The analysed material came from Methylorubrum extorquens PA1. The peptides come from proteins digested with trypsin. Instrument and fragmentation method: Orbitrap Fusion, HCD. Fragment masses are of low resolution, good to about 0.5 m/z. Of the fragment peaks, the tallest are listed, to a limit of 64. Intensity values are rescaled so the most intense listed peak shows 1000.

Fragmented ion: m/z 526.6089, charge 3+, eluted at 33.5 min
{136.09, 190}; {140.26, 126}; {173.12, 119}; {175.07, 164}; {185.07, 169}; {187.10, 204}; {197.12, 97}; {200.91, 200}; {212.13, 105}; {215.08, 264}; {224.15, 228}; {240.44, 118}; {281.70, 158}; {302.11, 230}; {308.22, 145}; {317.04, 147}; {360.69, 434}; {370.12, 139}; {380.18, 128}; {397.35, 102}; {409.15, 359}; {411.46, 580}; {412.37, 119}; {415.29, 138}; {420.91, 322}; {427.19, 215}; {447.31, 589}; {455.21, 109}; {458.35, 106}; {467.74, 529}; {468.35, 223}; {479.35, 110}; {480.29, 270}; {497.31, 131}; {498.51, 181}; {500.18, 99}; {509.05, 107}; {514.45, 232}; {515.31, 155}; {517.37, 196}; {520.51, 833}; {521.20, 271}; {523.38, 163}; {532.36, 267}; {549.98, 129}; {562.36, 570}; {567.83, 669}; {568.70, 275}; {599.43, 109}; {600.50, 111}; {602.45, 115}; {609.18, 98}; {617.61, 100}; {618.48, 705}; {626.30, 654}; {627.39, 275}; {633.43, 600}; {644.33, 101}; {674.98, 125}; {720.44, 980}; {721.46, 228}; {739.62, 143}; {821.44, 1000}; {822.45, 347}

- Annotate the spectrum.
  - 175.07: y1 +R
- 447.31: y4 +GSK
- 562.36: y5 +D
- 633.43: y6 +A
- 720.44: y7 +S
- 360.69: y7 2+
- 821.44: y8 +T
- 411.46: y8 2+
- 467.74: y9 2+ +I
- 532.36: y10 2+ +E
- 567.83: y11 2+ +A
- 618.48: y12 2+ +T
- 674.98: y13 2+ +L
- 644.33: b6
- 509.05: b10 2+
- 212.13: b2-H2O
- 497.31: b5-H2O
- 420.91: b8-H2O 2+
- 721.46: y7 M+1
- 822.45: y8 M+1

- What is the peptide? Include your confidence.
  QTLTAEITSADGSKR, probability 99%

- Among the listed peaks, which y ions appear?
  y1, y4, y5, y6, y7, y8, y9, y10, y11, y12 and y13.